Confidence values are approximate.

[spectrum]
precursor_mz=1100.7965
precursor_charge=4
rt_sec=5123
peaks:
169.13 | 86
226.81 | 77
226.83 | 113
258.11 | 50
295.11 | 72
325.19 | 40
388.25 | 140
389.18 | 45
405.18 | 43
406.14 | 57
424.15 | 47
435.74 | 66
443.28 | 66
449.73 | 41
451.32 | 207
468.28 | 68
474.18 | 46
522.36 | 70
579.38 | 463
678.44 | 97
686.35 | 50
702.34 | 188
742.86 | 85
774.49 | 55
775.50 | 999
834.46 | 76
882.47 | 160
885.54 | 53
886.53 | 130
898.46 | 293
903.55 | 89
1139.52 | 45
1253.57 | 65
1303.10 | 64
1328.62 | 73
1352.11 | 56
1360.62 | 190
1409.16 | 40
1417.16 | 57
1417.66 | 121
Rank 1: (+304.21)-YSM(+15.99)PVPMMNIINGGEHADNNVDIQEFM(+15.99)IQPVGAK(+304.21), likely; or (+304.21)-YSMPVPMM(+15.99)NIINGGEHADNNVDIQEFM(+15.99)IQPVGAK(+304.21), unlikely; or (+304.21)-YSMPVPM(+15.99)MNIINGGEHADNNVDIQEFM(+15.99)IQPVGAK(+304.21), unlikely
The site of the modification is ambiguous.
Annotation, taking the likeliest candidate: int. QE 258.11 | int. FM(+15.99) 295.11 | int. QPV 325.19 | y5++ 388.25 | int. M(+15.99)IQ 389.18 | int. QEF 405.18 | int. EFM(+15.99)-H2O 406.14 | int. EFM(+15.99) 424.15 | y1 451.32 | b1 468.28 | int. PMMN 474.18 | y2 522.36 | y3 579.38 | y4 678.44 | b3 702.34 | y5 775.50 | b5-CH4SO 834.46 | y6-NH3 886.53 | b5 898.46 | y6 903.55 | b18++ 1139.52 | b20++ 1253.57 | b21++ 1303.10 | b22-NH3++ 1352.11 | b22++ 1360.62 | b23++ 1417.16 | b23++ isotope 1417.66

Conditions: Peptides were produced with trypsin as the protease. Measurements were performed with Orbitrap Fusion Lumos as the instrument.